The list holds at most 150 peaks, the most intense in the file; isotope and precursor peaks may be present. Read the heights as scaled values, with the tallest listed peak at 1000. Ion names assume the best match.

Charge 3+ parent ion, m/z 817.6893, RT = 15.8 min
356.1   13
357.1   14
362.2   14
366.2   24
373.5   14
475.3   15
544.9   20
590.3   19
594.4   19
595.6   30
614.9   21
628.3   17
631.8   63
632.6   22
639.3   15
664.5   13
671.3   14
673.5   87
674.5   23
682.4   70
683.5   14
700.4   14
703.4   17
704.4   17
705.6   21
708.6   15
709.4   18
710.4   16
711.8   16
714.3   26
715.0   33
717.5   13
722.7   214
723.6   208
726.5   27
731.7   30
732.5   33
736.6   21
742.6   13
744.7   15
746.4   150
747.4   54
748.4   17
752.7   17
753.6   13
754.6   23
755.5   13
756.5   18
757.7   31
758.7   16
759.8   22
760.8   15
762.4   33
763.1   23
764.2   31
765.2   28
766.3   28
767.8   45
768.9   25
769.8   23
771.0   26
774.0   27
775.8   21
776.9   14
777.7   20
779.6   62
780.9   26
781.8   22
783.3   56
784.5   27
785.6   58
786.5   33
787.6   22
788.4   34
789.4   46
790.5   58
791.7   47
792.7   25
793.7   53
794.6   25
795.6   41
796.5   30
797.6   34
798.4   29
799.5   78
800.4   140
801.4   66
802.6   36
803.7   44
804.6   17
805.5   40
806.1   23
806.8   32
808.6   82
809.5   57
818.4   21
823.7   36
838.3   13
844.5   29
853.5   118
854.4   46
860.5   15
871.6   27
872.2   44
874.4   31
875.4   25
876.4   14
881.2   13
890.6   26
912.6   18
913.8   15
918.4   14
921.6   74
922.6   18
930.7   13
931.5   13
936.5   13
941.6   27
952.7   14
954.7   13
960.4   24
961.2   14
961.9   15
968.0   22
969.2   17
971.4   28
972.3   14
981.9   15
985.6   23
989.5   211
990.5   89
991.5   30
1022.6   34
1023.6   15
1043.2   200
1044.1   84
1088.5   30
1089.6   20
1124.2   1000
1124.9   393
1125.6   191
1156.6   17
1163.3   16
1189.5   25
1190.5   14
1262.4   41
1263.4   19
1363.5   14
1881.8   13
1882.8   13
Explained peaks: 746.4 y7, 874.4 y9 +GA, 989.5 y10 +D, 1088.5 y11 +V, 1189.5 y12 +T, 788.4 b8, 1262.4 b12, 631.8 b12^2, 682.4 b13^2 +T, 853.5 b17^2, 800.4 y8-NH3, 971.4 y10-H2O, 673.5 b13-H2O^2, 722.7 b14-H2O^2, 747.4 y7 13C, 801.4 y8-NH3 13C, 972.3 y10-H2O 13C, 990.5 y10 13C, 1089.6 y11 13C, 1190.5 y12 13C, 1263.4 b12 13C
What it could be:
1. NGAGQAEC[+57.0215]SC[+57.0215]QVTVDGAPTSENAK (0.90)
Monoisotopic mass: 2450.0438 Da | Explained intensity: 23% | Species: Equus caballus | Measured neutral mass: 2450.046 Da | Order not shown by the fragments: N1-C8, S9-V12, G16-A17, P18-K24

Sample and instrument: The sample was prepared from Equus caballus. enzyme=trypsin. The data come from Orbitrap Fusion. Fragments were measured at unit resolution, so match them within 0.5 m/z.